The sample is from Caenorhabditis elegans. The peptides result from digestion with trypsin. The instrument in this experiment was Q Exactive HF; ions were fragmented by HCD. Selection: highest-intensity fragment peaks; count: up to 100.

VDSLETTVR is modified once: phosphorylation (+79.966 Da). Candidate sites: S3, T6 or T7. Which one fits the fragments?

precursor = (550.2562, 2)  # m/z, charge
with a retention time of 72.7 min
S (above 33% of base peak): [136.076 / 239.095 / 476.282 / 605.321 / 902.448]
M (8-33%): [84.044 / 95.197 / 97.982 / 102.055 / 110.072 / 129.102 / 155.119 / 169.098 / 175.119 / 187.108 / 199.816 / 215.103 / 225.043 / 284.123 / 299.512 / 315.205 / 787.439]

The peptide is VDS[Phospho]LETTVR, with the modification on S3. y4 at 476.282 and y5 at 605.321 can be matched with the modification on S3, but not with it on T6. Take y4 at 476.282 and y5 at 605.321: this evidence fits S3 and not T7.

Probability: 99%
Identified fragments: imm. E-H2O (84.04); imm. E (102.06); y1 (175.12); a2 (187.11); b2 (215.10); b3-H3PO4 (284.12); y4 (476.28); y5 (605.32); y7-H3PO4 (787.44); y8-H3PO4 (902.45)